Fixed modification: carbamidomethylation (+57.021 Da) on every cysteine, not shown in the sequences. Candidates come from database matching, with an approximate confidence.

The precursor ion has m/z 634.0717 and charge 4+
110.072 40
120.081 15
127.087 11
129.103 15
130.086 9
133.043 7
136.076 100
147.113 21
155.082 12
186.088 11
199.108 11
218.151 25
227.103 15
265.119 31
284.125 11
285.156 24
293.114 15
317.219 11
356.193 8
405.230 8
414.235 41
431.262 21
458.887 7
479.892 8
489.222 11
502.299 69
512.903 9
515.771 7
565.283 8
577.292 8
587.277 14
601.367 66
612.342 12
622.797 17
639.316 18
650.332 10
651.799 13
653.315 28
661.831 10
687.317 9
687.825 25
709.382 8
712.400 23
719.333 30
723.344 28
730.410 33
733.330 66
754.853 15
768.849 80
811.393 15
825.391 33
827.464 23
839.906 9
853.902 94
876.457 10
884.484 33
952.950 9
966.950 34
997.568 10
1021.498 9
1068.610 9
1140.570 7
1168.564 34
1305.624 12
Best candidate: YEDLRGSVTFHCALGPEVANVAK (prob. 0.99)
PTMs: only the fixed ones | Chemical formula: C111H173N31O35S | Precursor mass error: +5.8 ppm | Share of listed intensity explained: 80% | Backbone bonds with an ion: 16 of 22 | Protein's organism: Homo sapiens | Residues whose order the peaks leave open: Y1-E2, L4-T9
What each peak is: H immonium 110.07, F immonium 120.08, int(GP-CO) 127.09, y1-H2O 129.10, y1-NH3 130.09, C(cam) immonium 133.04, Y immonium 136.08, y1 147.11, int(GP) 155.08, int(AN) 186.09, int(PE-CO) 199.11, y2 218.15, int(PE) 227.10, a2 265.12, int(GPE) 284.13, int(VAN) 285.16, b2 293.11, y3 317.22, int(ANVA) 356.19, y8-H2O^2+ 405.23, y8^2+ 414.24, y4 431.26, b12^3+ 489.22, y5 502.30, b13^3+ 512.90, y6 601.37, b11^2+ 653.32, y20^3+ 709.38, y7-H2O 712.40, y7 730.41, b12^2+ 733.33, b13^2+ 768.85, b14^2+ 825.39, y8 827.46, b15^2+ 853.90, y9 884.48, b17^2+ 966.95, y10 997.57, b9 1021.50, y11 1068.61, a10 1140.57, b10 1168.56, b11 1305.62

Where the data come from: Sample origin: Homo sapiens. Sample conditions: material: stimulated saliva; extract: LysC and trypsin digest; method: nano-LC C18 reversed phase, Q Exactive HF, top12 DDA HCD. Fragmentation: HCD.